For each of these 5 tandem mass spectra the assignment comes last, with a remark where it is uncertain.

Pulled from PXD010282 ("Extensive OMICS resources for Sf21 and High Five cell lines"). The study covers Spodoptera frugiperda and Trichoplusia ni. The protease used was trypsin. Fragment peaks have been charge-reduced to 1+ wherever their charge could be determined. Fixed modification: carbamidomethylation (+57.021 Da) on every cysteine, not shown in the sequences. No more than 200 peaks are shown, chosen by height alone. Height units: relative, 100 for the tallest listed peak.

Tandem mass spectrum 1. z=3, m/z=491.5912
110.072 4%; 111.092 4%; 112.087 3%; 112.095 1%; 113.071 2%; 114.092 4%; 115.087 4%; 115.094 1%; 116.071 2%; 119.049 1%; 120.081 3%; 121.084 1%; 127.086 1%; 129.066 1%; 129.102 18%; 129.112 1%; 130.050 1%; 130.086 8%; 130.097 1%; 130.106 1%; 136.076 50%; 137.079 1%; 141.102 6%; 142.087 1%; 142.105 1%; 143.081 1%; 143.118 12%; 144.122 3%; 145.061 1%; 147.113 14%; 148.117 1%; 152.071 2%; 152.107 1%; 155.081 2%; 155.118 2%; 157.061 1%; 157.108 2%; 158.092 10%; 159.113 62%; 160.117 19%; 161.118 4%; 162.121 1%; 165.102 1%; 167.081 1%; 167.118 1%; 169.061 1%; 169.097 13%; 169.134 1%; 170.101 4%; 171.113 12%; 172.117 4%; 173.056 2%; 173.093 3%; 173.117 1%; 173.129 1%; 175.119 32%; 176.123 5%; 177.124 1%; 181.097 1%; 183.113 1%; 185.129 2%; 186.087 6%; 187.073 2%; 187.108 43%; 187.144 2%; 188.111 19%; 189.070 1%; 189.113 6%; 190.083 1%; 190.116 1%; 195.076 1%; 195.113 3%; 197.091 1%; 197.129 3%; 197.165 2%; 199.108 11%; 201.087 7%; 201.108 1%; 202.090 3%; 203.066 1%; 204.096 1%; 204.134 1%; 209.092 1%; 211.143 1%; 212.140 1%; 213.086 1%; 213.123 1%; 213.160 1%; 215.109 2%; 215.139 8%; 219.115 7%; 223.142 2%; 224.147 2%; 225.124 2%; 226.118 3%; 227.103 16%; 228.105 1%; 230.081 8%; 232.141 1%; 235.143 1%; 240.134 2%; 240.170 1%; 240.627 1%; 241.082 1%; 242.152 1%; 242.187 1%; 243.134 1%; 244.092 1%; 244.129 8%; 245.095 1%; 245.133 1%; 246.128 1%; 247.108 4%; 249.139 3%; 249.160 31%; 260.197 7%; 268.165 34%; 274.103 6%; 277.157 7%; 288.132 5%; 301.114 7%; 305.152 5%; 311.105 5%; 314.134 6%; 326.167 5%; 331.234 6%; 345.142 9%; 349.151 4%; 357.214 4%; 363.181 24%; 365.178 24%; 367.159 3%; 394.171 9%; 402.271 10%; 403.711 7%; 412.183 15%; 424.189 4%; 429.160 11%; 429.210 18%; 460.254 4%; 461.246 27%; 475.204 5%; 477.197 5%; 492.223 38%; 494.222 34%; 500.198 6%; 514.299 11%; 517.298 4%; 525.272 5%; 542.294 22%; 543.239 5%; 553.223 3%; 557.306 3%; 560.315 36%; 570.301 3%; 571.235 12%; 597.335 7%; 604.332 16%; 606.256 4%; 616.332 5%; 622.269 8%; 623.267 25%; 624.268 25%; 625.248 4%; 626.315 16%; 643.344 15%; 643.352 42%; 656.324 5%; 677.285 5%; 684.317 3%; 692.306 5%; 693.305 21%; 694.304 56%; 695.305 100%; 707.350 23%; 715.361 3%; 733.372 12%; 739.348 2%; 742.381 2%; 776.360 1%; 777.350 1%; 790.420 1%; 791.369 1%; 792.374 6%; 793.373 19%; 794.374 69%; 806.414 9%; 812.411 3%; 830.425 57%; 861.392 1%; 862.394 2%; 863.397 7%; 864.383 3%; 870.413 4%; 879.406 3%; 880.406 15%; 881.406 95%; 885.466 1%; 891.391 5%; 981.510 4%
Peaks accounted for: 129.10 is y1-H2O | 130.09 is y1-NH3 | 147.11 is y1 | 148.12 is y1 M+1 | 215.11 is b4^2 | 226.12 is b2-H2O | 227.10 is b2-NH3 | 228.11 is b2-NH3 M+1 | 242.19 is y2-H2O | 244.13 is b2 | 245.13 is b2 M+1 | 260.20 is y2 | 331.23 is y3 | 402.27 is y4 | 412.18 is b4-NH3 | 429.21 is b4 | 514.30 is a5 | 517.30 is y5 | 525.27 is b5-NH3 | 542.29 is b5 | 604.33 is y6 | 626.32 is b6-NH3 | 643.34 is b6 | 715.36 is y7-H2O | 733.37 is y7 | 812.41 is y8-H2O | 830.43 is y8
Interpretation: KDGQITPESDAALK (0.99)
Theoretical neutral mass: 1471.7518 Da | Explained intensity: 17% | Bond coverage: 11 of 13 | From protein: ATP synthase subunit alpha (LOC118265881, A0A2H1W1X7) | Protein positions: 529-542

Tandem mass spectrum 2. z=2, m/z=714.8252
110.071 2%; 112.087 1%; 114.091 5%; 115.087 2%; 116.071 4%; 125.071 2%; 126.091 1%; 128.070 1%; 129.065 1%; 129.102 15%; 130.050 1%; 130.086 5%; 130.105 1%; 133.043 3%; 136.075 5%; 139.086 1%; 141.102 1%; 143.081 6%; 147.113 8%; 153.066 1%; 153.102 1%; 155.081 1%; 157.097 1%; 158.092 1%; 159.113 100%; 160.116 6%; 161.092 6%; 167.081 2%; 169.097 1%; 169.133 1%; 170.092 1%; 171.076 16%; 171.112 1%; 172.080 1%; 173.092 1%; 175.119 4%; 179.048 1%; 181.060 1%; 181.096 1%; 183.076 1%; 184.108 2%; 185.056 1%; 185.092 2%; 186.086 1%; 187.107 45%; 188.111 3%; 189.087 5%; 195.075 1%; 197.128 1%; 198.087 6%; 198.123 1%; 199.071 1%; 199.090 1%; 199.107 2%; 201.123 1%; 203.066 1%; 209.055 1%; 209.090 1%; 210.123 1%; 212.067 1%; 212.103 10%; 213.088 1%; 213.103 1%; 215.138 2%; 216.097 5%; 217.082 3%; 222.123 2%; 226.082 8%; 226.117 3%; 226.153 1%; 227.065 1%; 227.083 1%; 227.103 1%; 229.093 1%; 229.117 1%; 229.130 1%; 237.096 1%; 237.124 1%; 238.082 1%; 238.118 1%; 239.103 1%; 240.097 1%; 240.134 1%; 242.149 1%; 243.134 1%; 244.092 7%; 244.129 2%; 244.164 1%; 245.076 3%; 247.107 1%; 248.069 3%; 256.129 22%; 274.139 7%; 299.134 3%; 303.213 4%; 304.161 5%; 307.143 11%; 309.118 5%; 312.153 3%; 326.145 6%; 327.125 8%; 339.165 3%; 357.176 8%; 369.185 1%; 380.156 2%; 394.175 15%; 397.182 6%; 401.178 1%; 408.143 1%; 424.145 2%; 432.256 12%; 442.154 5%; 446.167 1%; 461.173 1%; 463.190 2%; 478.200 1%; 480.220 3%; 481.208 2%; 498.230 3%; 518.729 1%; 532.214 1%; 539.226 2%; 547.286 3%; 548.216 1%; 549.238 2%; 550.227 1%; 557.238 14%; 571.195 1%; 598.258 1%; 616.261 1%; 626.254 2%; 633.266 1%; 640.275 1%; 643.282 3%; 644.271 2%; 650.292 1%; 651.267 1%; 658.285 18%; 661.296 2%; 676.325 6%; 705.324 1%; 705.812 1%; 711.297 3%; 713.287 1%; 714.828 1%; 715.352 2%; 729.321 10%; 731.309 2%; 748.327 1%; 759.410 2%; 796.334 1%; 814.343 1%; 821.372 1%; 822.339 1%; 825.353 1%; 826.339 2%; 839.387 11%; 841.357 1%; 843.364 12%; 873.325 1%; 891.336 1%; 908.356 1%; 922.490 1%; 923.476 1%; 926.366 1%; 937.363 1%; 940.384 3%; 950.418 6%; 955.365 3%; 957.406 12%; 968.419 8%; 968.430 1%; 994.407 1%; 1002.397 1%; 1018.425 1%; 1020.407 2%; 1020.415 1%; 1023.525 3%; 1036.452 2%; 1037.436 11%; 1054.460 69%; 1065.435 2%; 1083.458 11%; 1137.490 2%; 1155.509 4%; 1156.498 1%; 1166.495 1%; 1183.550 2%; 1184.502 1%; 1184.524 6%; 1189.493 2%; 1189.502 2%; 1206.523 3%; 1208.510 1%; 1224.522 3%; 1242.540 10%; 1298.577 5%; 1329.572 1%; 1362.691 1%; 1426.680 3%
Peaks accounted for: 129.10 is y1-H2O | 130.09 is y1-NH3 | 130.11 is y1-H2O M+1 | 133.04 is imm C(cam) | 136.08 is imm Y | 147.11 is y1 | 155.08 is int. AT-H2O | 158.09 is int. NA-CO | 159.11 is a2 | 160.12 is a2 M+1 | 161.09 is int. ST-CO | 169.10 is b2-H2O | 171.08 is int. ST-H2O | 171.11 is int. TP-CO | 172.08 is int. ST-H2O M+1 | 173.09 is int. AT | 181.10 is int. TP-H2O | 184.11 is int. PN-CO | 186.09 is int. NA | 187.11 is b2 | 188.11 is b2 M+1 | 189.09 is int. ST | 199.11 is int. TP | 212.10 is int. PN | 213.10 is int. PN M+1 | 229.09 is int. NN | 248.07 is int. SC | 256.13 is b3-H2O | 274.14 is b3 | 307.14 is y2 | 326.15 is int. PNN | 357.18 is b4-H2O | 394.18 is y3 | 397.18 is int. PNNA | 401.18 is int. NNAT | 498.23 is int. PNNAT | 518.73 is y9-H2O^2 | 539.23 is y4-H2O | 557.24 is y4 | 640.28 is y5-H2O | 658.29 is y5 | 661.30 is int. PNNATY | 705.81 is prec-H2O^2 | 714.83 is prec^2 | 729.32 is y6 | 825.35 is y7-H2O | 826.34 is y7-NH3 | 843.36 is y7 | 940.38 is y8-NH3 | 957.41 is y8 | 1036.45 is y9-H2O | 1037.44 is y9-NH3 | 1054.46 is y9 | 1137.49 is y10-H2O | 1155.51 is y10 | 1224.52 is y11-H2O | 1242.54 is y11
Interpretation: SVSTPNNATYSCK (0.99)
Theoretical neutral mass: 1427.6351 Da | Explained intensity: 63% | Bond coverage: 11 of 12 | From protein: Sulfide:quinone oxidoreductase, mitochondrial (LOC118264839, A0A9R0F404) | Protein positions: 20-32

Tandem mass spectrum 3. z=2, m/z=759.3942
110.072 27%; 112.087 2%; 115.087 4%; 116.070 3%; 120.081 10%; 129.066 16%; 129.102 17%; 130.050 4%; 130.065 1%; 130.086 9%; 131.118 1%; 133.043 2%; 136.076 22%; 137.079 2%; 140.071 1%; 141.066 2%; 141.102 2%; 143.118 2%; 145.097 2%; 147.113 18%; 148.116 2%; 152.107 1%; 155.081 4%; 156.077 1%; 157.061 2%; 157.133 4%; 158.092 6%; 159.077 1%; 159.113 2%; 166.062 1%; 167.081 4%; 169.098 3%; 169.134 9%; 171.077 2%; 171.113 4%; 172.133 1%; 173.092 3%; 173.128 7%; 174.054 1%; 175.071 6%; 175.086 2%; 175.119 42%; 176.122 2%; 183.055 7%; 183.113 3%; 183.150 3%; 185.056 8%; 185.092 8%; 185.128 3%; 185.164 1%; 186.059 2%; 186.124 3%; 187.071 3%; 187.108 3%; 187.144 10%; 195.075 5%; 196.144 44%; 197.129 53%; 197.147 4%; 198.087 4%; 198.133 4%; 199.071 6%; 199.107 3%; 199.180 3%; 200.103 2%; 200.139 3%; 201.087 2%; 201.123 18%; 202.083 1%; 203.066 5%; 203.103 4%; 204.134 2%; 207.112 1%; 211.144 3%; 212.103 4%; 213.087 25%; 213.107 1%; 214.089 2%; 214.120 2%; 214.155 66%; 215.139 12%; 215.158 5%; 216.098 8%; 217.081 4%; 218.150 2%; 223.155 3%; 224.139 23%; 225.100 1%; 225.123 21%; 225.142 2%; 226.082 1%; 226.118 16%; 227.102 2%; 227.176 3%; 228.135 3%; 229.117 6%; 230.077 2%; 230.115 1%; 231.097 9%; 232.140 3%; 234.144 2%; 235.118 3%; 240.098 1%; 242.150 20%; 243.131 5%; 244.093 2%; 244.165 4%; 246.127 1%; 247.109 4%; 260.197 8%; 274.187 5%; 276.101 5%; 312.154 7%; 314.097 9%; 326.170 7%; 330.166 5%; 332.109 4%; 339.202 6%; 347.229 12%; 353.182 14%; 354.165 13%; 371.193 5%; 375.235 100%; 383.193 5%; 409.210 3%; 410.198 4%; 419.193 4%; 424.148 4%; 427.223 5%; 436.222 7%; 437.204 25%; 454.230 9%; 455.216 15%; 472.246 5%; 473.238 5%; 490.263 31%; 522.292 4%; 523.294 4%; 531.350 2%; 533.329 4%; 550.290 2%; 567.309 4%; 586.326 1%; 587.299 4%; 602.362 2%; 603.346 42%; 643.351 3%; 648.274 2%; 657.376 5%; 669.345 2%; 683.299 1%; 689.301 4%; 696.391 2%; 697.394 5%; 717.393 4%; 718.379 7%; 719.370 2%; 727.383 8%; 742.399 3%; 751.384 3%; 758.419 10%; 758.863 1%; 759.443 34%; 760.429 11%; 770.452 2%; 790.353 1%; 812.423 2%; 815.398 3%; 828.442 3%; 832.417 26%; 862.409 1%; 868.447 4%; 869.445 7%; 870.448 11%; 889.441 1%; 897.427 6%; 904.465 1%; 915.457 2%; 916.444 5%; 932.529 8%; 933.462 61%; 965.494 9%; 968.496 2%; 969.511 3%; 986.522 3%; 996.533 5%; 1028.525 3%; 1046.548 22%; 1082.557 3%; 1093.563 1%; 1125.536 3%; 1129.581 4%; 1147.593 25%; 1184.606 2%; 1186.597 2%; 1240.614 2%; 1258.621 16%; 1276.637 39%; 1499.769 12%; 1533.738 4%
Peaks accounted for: 112.09 is imm R-NH3 | 158.09 is y1-NH3 | 173.13 is int. TV-CO | 175.12 is y1 | 176.12 is y1 M+1 | 183.11 is int. TV-H2O | 187.14 is int. TL-CO | 197.13 is int. TL-H2O | 198.09 is int. TN-H2O | 198.13 is int. TL-H2O M+1 | 199.07 is int. N[Deamidated]T-H2O | 201.12 is int. TV | 202.08 is int. ND-CO | 203.10 is int. ET-CO | 213.09 is int. ET-H2O | 214.09 is int. ET-H2O M+1 | 214.16 is a2 | 215.14 is int. TL | 215.16 is a2 M+1 | 216.10 is int. TN | 217.08 is int. N[Deamidated]T | 224.14 is b2-H2O | 225.12 is b2-NH3 | 225.14 is b2-H2O M+1 | 229.12 is int. DL | 230.08 is int. ND | 231.10 is int. ET | 242.15 is b2 | 274.19 is y2 | 312.15 is int. LN[Deamidated]T-H2O | 330.17 is int. LN[Deamidated]T | 353.18 is b3-H2O | 354.17 is b3-NH3 | 371.19 is b3 | 375.24 is y3 | 454.23 is b4-H2O | 455.22 is b4-NH3 | 473.24 is y4-NH3 | 490.26 is y4 | 567.31 is b5-H2O | 586.33 is y5-NH3 | 603.35 is y5 | 669.35 is b6-NH3 | 718.38 is y6 | 832.42 is y7 | 897.43 is b8-H2O | 916.44 is y8-NH3 | 933.46 is y8 | 1028.53 is b9 | 1046.55 is y9 | 1125.54 is b10-H2O | 1129.58 is y10-H2O | 1147.59 is y10 | 1258.62 is y11-H2O | 1276.64 is y11
Interpretation: QIETLTNDLN[Deamidated]TVR (0.99)
Theoretical neutral mass: 1516.7733 Da | Explained intensity: 54% | Bond coverage: 11 of 12

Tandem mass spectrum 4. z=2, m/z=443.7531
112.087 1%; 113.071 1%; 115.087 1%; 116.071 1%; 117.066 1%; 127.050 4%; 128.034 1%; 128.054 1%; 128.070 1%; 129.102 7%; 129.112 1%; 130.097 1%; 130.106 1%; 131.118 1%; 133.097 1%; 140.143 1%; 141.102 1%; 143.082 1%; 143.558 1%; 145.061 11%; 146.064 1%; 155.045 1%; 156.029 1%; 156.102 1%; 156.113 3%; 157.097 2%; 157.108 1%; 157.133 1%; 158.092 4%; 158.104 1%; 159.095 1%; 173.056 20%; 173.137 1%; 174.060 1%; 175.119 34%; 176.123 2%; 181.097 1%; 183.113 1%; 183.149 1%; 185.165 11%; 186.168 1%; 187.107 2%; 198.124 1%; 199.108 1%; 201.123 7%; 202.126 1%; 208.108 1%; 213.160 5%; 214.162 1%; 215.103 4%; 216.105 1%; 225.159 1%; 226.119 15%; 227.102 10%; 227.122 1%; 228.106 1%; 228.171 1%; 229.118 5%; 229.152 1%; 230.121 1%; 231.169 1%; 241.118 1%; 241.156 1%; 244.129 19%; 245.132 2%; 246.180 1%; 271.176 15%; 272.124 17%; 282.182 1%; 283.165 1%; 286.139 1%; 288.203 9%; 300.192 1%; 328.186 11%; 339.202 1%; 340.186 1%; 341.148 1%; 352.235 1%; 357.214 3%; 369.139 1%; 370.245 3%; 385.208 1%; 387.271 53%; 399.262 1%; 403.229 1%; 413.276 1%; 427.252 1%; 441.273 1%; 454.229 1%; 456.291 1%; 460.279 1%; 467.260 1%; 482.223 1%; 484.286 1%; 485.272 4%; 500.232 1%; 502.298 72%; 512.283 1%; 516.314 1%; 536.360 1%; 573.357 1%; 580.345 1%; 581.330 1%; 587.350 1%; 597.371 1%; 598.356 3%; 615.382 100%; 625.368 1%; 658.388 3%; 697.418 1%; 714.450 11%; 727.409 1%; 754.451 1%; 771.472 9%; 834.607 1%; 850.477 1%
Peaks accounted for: 112.09 is imm R-NH3 | 129.10 is int. GV-CO | 129.11 is imm R | 130.11 is int. GV-CO M+1 | 145.06 is a2 | 146.06 is a2 M+1 | 155.05 is b2-H2O | 156.03 is b2-NH3 | 157.10 is int. GV | 157.11 is y1-H2O | 158.09 is y1-NH3 | 159.10 is y1-NH3 M+1 | 173.06 is b2 | 174.06 is b2 M+1 | 175.12 is y1 | 176.12 is y1 M+1 | 185.17 is int. VL-CO | 186.17 is int. VL-CO M+1 | 187.11 is int. DV-CO | 201.12 is int. LD-CO | 202.13 is int. LD-CO M+1 | 213.16 is int. VL | 214.16 is int. VL M+1 | 215.10 is int. DV | 216.11 is int. DV M+1 | 229.12 is int. LD | 230.12 is int. LD M+1 | 244.13 is a3 | 245.13 is a3 M+1 | 271.18 is y2-NH3 | 272.12 is b3 | 288.20 is y2 | 328.19 is int. VLD | 357.21 is a4 | 370.25 is y3-NH3 | 385.21 is b4 | 387.27 is y3 | 427.25 is int. VLDV | 441.27 is int. LDVI | 482.22 is b5-H2O | 484.29 is y4-H2O | 485.27 is y4-NH3 | 500.23 is b5 | 502.30 is y4 | 597.37 is y5-H2O | 598.36 is y5-NH3 | 615.38 is y5 | 697.42 is y6-NH3 | 714.45 is y6 | 754.45 is y7-NH3 | 771.47 is y7
Interpretation: N[Deamidated]GVLDVIR (0.99)
Theoretical neutral mass: 885.4920 Da | Explained intensity: 88% | Bond coverage: 7 of 7

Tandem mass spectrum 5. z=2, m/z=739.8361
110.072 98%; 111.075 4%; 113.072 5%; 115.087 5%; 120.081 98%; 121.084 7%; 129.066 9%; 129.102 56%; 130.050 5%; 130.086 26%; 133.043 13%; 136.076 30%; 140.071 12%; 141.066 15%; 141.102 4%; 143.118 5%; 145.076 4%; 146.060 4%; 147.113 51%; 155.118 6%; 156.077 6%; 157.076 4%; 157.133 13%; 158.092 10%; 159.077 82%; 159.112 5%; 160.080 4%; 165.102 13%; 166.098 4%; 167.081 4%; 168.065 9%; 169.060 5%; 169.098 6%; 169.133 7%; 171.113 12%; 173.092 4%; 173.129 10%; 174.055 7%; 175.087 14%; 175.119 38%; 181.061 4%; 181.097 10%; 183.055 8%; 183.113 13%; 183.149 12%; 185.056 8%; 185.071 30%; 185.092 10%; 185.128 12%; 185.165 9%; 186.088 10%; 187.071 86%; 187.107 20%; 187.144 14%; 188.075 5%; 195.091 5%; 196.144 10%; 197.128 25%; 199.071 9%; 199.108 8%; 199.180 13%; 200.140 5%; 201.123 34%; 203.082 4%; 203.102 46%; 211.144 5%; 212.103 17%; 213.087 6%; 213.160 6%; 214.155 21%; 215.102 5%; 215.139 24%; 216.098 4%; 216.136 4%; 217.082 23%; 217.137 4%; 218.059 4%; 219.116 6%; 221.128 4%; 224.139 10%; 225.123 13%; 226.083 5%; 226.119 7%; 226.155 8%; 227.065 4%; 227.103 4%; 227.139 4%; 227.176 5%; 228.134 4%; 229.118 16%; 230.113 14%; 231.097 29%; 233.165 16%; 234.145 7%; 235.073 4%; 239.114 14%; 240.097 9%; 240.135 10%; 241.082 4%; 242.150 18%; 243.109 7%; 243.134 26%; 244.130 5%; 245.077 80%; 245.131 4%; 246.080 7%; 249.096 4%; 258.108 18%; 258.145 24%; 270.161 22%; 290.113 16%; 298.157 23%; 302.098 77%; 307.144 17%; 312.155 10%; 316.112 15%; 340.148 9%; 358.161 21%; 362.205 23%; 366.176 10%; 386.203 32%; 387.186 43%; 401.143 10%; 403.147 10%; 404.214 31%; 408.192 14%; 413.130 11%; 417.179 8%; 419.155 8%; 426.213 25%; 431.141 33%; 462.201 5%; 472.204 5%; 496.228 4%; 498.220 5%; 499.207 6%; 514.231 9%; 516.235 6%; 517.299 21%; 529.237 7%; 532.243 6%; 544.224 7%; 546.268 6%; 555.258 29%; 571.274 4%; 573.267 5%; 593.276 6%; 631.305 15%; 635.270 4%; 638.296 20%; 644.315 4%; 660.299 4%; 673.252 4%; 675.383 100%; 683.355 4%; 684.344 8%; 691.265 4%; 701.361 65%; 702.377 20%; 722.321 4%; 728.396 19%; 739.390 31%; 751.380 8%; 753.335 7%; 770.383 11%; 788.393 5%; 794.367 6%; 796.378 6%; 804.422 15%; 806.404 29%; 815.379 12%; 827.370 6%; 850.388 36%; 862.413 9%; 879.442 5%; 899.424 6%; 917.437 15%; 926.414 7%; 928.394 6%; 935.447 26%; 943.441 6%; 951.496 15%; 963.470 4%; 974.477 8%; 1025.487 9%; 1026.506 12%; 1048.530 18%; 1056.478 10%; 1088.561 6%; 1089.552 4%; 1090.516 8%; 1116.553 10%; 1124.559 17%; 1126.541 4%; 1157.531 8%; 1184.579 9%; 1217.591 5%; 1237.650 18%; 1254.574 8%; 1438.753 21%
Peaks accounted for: 129.10 is y1-H2O | 130.09 is y1-NH3 | 147.11 is y1 | 159.08 is a2 | 160.08 is a2 M+1 | 169.06 is b2-H2O | 187.07 is b2 | 188.08 is b2 M+1 | 258.15 is y2-H2O | 302.10 is b3 | 316.11 is int. ADE | 340.15 is int. DEL-H2O | 358.16 is int. DEL | 386.20 is y3-H2O | 387.19 is y3-NH3 | 401.14 is int. ESW[Oxidation]-H2O | 403.15 is a4 | 404.21 is y3 | 413.13 is b4-H2O | 419.16 is int. ESW[Oxidation] | 431.14 is b4 | 517.30 is y4 | 532.24 is int. LESW[Oxidation] | 544.22 is b5 | 573.27 is int. W[Oxidation]IQE | 638.30 is y10-NH3^2 | 701.36 is y5-H2O | 788.39 is y6-H2O | 806.40 is y6 | 917.44 is y7-H2O | 935.45 is y7 | 1048.53 is y8
Interpretation: DADELESW[Oxidation]IQEK (0.75); or something else (0.25)